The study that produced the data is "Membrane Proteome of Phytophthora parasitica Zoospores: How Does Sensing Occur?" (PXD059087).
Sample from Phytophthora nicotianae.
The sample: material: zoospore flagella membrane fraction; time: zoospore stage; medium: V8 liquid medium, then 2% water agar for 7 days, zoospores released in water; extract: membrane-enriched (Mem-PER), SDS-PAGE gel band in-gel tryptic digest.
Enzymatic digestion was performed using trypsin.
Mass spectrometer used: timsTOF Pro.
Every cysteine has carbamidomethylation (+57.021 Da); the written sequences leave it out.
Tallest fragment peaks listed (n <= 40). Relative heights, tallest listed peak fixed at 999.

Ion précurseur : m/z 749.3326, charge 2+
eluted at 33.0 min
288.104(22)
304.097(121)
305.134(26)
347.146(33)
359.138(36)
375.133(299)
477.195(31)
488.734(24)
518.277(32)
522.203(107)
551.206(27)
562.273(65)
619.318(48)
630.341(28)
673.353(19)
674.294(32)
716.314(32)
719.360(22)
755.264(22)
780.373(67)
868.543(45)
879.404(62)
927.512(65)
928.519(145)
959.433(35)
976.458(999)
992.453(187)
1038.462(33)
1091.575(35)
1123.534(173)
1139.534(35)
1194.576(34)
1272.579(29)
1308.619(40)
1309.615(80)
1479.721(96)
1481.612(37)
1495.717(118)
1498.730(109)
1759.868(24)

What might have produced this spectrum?
[+42.0106]-M[+15.9949]NAFPMETGWQK
Match confidence: firm, 99%

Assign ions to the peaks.
y4 518.277, y5 619.318, y7 879.404, y8 976.458, y8^2+ 488.734, y9 1123.534, y9^2+ 562.273, y10 1194.576, y11 1308.619, b2 304.097, b3 375.133, b4 522.203, y8-NH3 959.433

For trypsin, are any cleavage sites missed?
It has none.